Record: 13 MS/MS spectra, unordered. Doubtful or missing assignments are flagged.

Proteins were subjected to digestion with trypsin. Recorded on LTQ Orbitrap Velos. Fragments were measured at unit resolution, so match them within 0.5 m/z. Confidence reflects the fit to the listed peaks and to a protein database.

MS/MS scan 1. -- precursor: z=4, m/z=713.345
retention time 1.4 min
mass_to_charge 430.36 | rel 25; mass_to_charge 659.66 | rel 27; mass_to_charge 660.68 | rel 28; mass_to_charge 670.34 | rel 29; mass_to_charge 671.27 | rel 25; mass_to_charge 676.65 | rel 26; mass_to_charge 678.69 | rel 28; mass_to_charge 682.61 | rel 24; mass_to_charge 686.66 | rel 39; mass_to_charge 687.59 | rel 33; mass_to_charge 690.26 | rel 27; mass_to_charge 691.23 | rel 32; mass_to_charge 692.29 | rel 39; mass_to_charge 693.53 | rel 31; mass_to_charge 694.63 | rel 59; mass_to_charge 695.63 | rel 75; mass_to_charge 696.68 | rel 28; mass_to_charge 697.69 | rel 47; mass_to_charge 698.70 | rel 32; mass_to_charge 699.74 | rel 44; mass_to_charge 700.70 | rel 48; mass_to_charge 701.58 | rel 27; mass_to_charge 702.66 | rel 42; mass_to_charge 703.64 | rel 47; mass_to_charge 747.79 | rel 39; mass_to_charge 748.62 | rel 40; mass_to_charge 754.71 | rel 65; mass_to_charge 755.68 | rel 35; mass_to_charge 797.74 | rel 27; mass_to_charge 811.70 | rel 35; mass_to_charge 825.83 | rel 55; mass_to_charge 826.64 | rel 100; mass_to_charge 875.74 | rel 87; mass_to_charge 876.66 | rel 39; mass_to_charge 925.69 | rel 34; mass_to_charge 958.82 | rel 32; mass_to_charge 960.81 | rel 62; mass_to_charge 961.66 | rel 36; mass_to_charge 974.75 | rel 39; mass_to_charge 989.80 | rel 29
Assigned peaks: no assignments
Leading candidate: unknown

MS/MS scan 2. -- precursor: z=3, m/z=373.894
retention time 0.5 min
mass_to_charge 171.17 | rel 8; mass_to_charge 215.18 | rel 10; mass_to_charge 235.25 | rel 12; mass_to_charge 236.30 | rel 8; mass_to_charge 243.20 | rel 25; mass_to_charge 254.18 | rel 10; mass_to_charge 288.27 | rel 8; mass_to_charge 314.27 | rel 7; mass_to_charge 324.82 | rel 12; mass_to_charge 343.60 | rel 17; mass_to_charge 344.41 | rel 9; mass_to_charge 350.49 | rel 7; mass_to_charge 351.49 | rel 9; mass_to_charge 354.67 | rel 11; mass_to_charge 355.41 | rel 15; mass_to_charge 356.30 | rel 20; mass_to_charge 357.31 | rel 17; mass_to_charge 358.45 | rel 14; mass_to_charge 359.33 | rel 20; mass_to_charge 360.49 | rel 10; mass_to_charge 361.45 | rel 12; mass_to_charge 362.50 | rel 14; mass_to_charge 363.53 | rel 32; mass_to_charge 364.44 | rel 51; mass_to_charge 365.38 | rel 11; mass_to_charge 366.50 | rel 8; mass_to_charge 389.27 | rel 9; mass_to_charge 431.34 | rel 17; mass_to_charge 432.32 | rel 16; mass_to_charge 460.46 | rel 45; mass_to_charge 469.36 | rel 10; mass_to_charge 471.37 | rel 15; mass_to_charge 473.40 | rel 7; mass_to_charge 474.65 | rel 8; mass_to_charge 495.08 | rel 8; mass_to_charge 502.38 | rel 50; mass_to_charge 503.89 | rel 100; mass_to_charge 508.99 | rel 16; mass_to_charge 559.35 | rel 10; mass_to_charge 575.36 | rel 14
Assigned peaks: no assignments
Leading candidate: no peptide assigned

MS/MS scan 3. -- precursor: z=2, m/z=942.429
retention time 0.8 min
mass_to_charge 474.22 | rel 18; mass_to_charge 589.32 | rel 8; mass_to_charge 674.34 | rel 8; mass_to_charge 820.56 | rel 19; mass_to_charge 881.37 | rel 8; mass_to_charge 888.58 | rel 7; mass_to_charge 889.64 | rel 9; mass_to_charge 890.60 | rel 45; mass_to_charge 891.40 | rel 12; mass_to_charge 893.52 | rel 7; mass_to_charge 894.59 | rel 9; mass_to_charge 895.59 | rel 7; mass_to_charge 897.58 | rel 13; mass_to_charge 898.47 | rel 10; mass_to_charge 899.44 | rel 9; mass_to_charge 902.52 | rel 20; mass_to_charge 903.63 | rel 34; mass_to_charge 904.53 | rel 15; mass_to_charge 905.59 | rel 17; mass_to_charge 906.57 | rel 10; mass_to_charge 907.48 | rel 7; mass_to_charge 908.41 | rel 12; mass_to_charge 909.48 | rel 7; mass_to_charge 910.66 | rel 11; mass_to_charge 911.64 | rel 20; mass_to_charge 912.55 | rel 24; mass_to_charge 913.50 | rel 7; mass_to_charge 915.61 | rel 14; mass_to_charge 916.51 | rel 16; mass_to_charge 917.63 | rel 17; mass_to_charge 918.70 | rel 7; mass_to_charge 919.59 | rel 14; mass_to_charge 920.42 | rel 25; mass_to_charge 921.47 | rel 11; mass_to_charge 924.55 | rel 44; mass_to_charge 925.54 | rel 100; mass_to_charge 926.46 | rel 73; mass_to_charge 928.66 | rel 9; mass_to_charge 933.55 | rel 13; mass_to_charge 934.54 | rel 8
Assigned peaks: no assignments
Leading candidate: no peptide assigned

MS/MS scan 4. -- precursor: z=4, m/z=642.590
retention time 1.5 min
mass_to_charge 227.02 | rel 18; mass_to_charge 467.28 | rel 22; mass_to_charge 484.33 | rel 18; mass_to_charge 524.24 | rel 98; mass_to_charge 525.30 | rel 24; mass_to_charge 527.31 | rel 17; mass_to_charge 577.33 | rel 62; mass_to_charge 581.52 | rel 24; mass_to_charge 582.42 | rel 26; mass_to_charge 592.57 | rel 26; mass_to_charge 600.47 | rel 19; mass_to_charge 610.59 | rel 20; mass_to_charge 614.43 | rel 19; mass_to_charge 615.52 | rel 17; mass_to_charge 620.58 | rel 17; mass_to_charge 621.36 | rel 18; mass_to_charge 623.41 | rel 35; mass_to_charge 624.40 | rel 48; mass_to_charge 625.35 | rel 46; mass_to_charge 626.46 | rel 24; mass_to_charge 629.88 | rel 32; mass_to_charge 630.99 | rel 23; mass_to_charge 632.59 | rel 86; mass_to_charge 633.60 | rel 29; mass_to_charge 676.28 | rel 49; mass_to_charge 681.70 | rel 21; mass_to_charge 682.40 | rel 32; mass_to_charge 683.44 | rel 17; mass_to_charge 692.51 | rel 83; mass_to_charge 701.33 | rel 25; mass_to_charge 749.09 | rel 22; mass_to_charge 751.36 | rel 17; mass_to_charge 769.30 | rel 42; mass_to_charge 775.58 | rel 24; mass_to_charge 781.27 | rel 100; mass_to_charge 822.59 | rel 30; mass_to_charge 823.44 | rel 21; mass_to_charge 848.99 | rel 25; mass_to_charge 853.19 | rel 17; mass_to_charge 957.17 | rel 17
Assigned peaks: y_3 +YER 467.28 | y_4 +G 524.24 | y_13++ 692.51 | y_15++ +FI 822.59 | y_16+++ +T 582.42 | y_22+++ 781.27 | b_2 +LL 227.02 | b_12-H2O++ 632.59 | b_19-H2O++ 957.17 | y_14++ or y_21+++ 749.09 | y_4 iso1 525.30
Leading candidate: LLPLGDDVTFIPGHGPLSTLGYER (90%)
Modified residues: none
Explained intensity: 40%

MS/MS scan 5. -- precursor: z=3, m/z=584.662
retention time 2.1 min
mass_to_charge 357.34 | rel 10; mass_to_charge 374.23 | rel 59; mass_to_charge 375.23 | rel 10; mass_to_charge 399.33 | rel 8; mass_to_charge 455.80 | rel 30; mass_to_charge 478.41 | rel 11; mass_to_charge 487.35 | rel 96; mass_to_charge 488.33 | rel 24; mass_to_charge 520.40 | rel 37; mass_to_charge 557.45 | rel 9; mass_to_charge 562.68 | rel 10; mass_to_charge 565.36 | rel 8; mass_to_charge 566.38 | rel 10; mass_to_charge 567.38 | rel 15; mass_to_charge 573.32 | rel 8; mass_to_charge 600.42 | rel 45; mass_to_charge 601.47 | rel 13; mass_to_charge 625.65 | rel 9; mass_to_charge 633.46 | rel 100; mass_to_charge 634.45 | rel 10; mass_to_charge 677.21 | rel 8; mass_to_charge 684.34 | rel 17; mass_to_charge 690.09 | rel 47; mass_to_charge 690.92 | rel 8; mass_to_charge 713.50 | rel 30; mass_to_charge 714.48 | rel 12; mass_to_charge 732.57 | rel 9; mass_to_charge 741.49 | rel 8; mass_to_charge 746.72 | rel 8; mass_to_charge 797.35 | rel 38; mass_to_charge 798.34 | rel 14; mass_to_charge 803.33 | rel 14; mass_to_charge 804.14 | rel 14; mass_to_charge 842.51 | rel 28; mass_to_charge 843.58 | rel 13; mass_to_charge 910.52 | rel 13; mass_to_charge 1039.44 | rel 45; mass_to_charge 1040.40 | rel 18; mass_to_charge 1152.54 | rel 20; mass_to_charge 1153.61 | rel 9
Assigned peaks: y_3 +NIK 374.23 | y_4 +I 487.35 | y_5 +L 600.42 | y_10+++ 399.33 | b_5 557.45 | b_10 1152.54 | b_11++ +L 633.46 | b_12++ +I 690.09 | b_13++ +N 746.72 | b_14++ +I 803.33 | y_3 iso1 375.23 | y_4 iso1 488.33 | y_5 iso1 601.47 | b_10 iso1 1153.61
Leading candidate: SVNQKKDSHQLINIK (30%) or something else (70%)

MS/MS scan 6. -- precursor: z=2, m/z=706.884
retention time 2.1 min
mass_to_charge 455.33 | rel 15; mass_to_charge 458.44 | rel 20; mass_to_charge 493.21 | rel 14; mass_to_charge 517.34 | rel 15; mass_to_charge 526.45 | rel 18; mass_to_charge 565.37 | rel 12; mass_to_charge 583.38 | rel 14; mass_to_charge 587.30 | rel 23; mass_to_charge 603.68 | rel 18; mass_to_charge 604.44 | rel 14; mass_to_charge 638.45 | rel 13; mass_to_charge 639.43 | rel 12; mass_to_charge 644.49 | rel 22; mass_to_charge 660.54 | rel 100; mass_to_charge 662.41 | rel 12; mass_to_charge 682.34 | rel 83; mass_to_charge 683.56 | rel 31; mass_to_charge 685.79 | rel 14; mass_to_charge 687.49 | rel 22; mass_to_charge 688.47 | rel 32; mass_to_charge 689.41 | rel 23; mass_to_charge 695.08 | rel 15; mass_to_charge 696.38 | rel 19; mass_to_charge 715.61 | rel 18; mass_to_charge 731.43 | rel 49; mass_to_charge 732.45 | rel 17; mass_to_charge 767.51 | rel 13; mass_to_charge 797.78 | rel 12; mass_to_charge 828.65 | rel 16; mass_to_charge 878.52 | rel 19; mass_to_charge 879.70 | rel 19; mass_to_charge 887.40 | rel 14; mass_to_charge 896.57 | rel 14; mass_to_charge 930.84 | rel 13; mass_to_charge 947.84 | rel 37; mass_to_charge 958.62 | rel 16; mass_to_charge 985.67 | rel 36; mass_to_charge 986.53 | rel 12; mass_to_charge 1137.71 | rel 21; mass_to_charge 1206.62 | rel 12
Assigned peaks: no assignments
Leading candidate: unassigned

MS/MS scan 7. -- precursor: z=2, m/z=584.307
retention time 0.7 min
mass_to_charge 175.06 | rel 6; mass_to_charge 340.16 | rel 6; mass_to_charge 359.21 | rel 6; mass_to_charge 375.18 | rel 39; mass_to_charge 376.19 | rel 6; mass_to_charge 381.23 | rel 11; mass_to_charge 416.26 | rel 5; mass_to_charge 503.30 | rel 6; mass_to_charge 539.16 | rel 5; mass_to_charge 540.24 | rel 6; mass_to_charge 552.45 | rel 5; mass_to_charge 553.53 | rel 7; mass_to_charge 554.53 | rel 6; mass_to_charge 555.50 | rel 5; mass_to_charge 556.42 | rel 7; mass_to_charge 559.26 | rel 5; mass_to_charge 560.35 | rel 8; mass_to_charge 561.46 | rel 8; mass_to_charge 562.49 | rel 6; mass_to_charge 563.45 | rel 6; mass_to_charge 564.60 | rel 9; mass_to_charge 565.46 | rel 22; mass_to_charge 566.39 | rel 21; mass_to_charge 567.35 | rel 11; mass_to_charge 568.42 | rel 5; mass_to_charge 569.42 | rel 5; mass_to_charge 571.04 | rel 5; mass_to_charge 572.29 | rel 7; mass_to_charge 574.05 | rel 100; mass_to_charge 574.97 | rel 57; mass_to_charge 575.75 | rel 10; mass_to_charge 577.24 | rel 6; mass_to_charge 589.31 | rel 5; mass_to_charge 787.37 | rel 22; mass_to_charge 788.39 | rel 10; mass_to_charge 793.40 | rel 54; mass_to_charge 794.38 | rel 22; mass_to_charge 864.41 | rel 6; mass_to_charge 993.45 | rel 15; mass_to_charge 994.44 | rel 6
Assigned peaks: y_1 +R 175.06 | y_3 +AE 375.18 | y_5 +SD 577.24 | y_7 +PL 787.37 | b_3 +[Gln->pyro-Glu]-QIR 381.23 | b_7 793.40 | b_8 +A 864.41 | b_9 +E 993.45 | y_5-H2O 559.26 | y_3 iso1 376.19 | y_7 iso1 788.39 | b_7 iso1 794.38 | b_9 iso1 994.44
Leading candidate: [Gln->pyro-Glu]-QIRPLSDAER (75%) or something else (25%)

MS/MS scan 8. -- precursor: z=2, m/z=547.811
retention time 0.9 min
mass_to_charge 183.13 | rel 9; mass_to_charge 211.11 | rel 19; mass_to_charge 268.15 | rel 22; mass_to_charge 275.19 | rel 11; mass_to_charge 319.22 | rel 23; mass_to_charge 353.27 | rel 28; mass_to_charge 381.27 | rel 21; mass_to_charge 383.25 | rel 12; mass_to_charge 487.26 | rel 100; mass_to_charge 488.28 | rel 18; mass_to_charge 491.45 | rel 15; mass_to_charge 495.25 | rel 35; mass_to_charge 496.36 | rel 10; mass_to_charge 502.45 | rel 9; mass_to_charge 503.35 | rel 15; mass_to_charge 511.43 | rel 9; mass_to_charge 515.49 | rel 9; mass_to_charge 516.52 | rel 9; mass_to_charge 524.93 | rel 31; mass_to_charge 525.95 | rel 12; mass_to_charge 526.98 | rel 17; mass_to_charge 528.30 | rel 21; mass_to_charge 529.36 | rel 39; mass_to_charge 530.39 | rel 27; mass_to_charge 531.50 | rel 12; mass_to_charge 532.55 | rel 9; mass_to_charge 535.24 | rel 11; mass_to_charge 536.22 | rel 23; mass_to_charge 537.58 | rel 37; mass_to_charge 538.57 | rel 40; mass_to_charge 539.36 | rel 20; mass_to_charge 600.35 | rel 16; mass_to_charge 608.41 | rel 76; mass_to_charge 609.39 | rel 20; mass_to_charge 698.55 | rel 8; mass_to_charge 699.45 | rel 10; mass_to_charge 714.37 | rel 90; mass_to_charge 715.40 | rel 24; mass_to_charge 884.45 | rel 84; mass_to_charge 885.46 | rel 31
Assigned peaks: no assignments
Leading candidate: none found

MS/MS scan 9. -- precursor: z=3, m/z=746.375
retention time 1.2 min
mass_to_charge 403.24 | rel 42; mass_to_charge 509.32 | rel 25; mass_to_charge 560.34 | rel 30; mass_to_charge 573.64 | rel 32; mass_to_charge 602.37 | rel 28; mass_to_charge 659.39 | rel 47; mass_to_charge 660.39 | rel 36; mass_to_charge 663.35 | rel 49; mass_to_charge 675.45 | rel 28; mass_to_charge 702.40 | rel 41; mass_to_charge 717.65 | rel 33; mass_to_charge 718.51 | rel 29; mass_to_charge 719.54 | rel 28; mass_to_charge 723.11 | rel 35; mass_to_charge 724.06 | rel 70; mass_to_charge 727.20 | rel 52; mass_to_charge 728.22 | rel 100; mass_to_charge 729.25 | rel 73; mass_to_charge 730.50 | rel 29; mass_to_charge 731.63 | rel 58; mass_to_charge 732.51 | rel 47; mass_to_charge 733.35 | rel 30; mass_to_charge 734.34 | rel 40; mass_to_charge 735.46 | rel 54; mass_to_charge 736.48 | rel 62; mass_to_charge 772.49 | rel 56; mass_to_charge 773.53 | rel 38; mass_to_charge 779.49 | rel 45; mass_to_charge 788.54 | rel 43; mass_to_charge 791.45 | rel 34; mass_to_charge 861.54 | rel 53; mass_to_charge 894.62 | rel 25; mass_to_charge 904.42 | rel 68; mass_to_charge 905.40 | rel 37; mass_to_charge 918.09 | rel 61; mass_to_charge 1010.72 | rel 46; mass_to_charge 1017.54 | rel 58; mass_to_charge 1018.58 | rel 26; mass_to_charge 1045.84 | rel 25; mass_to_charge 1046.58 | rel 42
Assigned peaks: no assignments
Leading candidate: no reliable match

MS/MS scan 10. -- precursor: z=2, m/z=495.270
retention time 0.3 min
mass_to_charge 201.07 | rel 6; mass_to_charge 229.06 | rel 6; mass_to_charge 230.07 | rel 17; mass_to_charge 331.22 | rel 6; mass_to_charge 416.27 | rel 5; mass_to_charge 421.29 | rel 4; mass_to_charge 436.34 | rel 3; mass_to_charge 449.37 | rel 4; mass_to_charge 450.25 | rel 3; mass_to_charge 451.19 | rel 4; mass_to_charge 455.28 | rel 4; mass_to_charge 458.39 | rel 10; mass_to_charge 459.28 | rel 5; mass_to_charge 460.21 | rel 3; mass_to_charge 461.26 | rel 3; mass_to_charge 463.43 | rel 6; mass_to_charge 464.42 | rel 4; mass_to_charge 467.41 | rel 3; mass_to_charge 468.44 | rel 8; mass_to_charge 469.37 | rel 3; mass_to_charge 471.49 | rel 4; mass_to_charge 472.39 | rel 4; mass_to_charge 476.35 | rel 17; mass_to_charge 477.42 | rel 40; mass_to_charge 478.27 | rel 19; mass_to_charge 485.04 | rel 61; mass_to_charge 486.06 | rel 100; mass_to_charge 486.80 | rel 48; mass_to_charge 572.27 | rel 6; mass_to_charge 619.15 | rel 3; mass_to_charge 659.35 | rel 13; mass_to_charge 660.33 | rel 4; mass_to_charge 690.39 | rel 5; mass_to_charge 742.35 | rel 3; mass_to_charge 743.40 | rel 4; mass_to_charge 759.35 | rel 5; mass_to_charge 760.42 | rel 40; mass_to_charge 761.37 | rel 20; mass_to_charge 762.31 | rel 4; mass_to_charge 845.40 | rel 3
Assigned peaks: y_3 +QIR 416.27 | y_5 +GV 572.27 | y_6 +S 659.35 | y_7 +T 760.42 | b_2 +TQ 230.07 | b_3 +T 331.22 | y_7-H2O 742.35 | y_7-NH3 743.40 | p-H2O++ 486.06 | y_6 iso1 660.33 | y_7 iso1 761.37
Leading candidate: TQTSGVQIR (70%) or something else (30%)

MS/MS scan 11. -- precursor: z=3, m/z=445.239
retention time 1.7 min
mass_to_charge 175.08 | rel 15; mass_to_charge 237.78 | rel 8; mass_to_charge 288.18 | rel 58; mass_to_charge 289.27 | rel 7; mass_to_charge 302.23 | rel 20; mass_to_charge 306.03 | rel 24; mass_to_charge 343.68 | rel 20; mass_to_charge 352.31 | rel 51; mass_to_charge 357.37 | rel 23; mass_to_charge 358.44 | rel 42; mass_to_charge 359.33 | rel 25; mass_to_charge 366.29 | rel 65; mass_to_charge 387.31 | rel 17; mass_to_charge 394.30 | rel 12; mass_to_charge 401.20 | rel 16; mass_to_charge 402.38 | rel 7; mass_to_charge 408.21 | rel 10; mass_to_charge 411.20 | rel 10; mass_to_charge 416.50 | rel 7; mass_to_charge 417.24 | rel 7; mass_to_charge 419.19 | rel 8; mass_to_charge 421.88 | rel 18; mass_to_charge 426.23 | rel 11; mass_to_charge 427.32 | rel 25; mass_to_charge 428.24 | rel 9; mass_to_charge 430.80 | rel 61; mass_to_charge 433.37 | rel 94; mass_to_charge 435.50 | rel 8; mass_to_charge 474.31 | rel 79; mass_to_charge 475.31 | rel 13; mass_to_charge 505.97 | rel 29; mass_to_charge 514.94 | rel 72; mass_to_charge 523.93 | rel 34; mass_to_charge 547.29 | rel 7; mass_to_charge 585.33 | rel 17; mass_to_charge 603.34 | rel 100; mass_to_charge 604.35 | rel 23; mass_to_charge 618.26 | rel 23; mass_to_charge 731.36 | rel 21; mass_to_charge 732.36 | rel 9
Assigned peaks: y_1 +R 175.08 | y_3 +LV 387.31 | y_4 +S 474.31 | y_4++ 237.78 | y_5++ +E 302.23 | b_6 731.36 | b_6++ 366.29 | b_7++ +E 430.80 | y_5-H2O 585.33 | b_6-H2O++ 357.37 | b_7-H2O++ 421.88 | y_5 or y_10++ 603.34 | y_4 iso1 475.31 | b_6 iso1 732.36
Leading candidate: KLPYNDESLVR (90%)
Modified residues: none
Explained intensity: 42%

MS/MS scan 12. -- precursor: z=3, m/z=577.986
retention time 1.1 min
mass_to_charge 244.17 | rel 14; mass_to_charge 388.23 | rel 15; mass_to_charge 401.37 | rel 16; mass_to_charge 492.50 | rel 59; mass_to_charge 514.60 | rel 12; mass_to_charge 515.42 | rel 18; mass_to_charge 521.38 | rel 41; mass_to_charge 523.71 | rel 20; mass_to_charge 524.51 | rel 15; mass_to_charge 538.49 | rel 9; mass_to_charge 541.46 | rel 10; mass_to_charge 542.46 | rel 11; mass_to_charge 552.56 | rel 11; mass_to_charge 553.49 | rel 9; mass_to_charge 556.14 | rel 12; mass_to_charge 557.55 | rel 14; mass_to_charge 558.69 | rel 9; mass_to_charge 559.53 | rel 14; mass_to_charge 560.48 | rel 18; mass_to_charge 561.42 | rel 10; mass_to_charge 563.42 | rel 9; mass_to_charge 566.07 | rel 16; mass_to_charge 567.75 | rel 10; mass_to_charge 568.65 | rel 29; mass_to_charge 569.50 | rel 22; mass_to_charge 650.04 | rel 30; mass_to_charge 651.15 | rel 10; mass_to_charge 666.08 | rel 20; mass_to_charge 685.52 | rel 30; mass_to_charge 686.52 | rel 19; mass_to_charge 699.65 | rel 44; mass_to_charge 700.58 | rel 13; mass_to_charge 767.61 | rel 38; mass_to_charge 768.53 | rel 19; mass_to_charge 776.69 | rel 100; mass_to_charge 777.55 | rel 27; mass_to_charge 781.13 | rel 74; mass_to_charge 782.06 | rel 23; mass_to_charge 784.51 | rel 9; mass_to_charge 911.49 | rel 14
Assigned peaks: y_3 +LIR 401.37 | y_6 +GNI 685.52 | y_7 +V 784.51 | y_11++ 650.04 | y_12++ +V 699.65 | y_13++ +Y 781.13 | y_13+++ 521.38 | b_9++ 523.71 | b_10++ +G 552.56 | b_12++ +NI 666.08
Leading candidate: GLYVDRDQVGNILIR via the M+1 peak (60%) or GLYVDRDEVGNILIR (30%)
Another sequence also explains some of the peaks.

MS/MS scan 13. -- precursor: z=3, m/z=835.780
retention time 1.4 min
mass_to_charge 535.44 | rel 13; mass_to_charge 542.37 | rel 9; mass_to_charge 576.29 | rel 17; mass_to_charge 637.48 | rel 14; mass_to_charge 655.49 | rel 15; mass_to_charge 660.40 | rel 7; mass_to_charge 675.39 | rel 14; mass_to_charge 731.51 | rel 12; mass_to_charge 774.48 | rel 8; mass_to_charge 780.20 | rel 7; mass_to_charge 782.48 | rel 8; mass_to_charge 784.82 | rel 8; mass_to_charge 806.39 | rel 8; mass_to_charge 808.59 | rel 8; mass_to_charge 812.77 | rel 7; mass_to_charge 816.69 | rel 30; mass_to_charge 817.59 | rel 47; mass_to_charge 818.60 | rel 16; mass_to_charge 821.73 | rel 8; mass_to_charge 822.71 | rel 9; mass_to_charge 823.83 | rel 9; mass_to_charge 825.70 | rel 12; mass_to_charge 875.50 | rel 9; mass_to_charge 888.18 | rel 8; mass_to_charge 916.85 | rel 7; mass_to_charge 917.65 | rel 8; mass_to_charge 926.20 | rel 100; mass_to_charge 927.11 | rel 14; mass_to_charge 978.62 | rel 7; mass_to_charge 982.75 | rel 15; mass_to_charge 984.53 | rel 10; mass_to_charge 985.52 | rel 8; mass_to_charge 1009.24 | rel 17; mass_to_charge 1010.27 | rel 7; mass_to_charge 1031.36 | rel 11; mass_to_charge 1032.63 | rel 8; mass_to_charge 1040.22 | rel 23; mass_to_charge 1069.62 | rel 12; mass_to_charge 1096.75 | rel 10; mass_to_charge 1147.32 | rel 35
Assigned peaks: y_5 660.40 | y_6 +A 731.51 | y_9 +PQL 1069.62 | y_9++ 535.44 | y_13++ 784.82 | y_16++ +PGK 926.20 | y_17++ +I 982.75 | y_18++ +D 1040.22 | y_19++ +L 1096.75 | y_20++ +T 1147.32 | b_5 542.37 | b_6 +I 655.49 | b_16++ 888.18 | b_6-H2O 637.48 | b_15-H2O++ 822.71
Leading candidate: IVTLDIPGKPWDTPQLANELER (90%)
Modified residues: none
Explained intensity: 49%